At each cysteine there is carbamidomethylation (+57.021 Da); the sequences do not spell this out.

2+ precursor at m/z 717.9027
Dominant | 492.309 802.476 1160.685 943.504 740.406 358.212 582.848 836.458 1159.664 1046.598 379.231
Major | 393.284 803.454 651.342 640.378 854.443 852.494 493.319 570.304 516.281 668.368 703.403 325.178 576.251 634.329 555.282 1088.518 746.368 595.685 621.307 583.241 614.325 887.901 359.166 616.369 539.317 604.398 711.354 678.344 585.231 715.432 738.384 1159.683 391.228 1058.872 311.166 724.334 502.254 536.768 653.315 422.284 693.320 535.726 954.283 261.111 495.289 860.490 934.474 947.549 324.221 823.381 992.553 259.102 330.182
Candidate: APPIIPNVPFLWA (0.99)
PTMs: none; Calculated monoisotopic mass: 1433.8071 Da; Error: -11.3 ppm; Matched intensity: 18%; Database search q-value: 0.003; Precursor neutral mass: 1433.791 Da; Cleavage: one end was not made by the enzyme; Order taken from the database: A1-I4, P6-N7, P9-F10, W12-A13
Peak identities:
- 492.309: b5
- 802.476: b8
- 943.504: y8
- 1046.598: b10
- 379.231: b4
- 703.403: b7
- 1159.683: b11

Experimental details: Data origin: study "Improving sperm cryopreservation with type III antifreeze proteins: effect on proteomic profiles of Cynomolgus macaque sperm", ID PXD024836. Washed sperm were sonicated in lysis buffer, and protein was quantified by BCA and digested with trypsin. Peptides were separated on a 25 cm C18 column with a nanoElute UHPLC and analysed label-free on a timsTOF Pro in PASEF mode. Recorded for this sample: organism: Macaca fascicularis; material: sperm. Enzymatic digestion was performed using trypsin. Mass spectrometer used: timsTOF Pro.